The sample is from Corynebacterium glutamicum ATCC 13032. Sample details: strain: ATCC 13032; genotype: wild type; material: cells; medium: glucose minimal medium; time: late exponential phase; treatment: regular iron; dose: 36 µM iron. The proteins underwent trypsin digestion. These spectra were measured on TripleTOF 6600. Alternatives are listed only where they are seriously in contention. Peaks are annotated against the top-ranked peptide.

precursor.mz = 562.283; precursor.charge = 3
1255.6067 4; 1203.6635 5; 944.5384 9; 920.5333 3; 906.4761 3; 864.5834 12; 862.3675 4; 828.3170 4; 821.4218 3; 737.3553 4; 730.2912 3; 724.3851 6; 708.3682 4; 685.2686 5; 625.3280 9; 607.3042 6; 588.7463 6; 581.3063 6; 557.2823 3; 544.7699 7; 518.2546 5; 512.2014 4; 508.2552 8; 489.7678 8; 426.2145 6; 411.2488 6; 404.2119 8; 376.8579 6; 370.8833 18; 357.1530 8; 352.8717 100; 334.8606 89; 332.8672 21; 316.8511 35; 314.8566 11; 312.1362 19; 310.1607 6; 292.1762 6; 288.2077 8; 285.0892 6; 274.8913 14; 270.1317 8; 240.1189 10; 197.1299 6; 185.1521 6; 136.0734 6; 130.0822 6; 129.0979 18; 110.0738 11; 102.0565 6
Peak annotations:
y5 518.2546
b3 312.1362
b6 625.3280
b7 724.3851
b5-H2O 508.2552
imm(E) 102.0565
imm(H) 110.0738
Suggested sequence: SSHITVVVESQKEGAN
Confidence in the match: strong, 90%
Alternative assignments: nothing close
Intensity explained: 11%
Backbone bonds with an ion: 4 of 15
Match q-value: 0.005